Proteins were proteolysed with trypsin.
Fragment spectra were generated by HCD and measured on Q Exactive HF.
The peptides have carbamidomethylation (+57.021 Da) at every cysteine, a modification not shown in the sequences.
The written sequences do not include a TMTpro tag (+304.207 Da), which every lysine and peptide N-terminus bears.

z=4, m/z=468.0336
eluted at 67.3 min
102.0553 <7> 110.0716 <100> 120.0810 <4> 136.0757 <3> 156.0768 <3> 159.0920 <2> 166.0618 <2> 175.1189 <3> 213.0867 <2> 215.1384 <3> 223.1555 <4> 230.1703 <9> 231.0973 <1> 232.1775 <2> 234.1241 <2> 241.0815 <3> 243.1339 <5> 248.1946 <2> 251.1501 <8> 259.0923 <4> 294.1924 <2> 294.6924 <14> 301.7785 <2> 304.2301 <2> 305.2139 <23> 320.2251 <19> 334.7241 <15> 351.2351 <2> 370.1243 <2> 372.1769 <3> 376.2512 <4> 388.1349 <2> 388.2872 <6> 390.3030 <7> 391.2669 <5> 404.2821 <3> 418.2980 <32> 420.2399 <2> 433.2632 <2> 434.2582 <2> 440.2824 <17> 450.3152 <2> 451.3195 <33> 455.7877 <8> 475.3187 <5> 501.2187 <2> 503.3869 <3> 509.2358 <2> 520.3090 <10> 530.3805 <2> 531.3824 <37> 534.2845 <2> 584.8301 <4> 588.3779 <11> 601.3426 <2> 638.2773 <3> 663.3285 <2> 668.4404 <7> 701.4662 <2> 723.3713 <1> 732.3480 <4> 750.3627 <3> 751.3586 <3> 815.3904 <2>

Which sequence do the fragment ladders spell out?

The precursor, m/z 468.0336 with charge state 4+, has neutral mass 1868.105 Da.

Series: y; read from: C-terminus; start: water plus a proton (19.018):
y1 451.3195: +432.3017 = K(+304.21)
y2 588.3779: +137.0584 = H
y3 701.4662: +113.0883 = L/I
Whole peptide (MH+) minus the last y ion: 1167.65 = unidentified residues

The b series is read from the N-terminus and starts from a proton (1.007):
b1 418.2980: +417.2907 = L/I with the terminal +304.21
b2 531.3824: +113.0844 = L/I
b3 668.4404: +137.0580 = H

b 668.4404 plus y 701.4662 differs from the neutral mass plus two protons by 500.21 = unidentified residues

What the steps support is LLH<gap 500.21>LHK; they leave the rest open. Any L could be I.

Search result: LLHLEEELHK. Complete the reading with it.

LEEE accounts for the 500.21 gap (calc. 500.212).
The whole peptide comes to 1868.102 Da, against 1868.105 measured.

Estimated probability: 0.99
Annotation: immonium E 102.0553; immonium H 110.0716; int(LE-28) 215.1384; int(LH-28) 223.1555; int(EE-28) 231.0973; int(EE-18) 241.0815; int(LE) 243.1339; int(LH) 251.1501; int(EE) 259.0923; y(2)^2+ 294.6924; whole tag 305.2139; b(3)^2+ 334.7241; y(3)^2+ 351.2351; int(EEE-18) 370.1243; int(LEE) 372.1769; int(EEE) 388.1349; a(1) 390.3030; b(4)^2+ 391.2669; b(1) 418.2980; y(1) 451.3195; b(5)^2+ 455.7877; int(LEEE) 501.2187; a(2) 503.3869; int(HLEE) 509.2358; b(6)^2+ 520.3090; b(2) 531.3824; b(7)^2+ 584.8301; y(2) 588.3779; y(7)^2+ 601.3426; b(3) 668.4404; y(3) 701.4662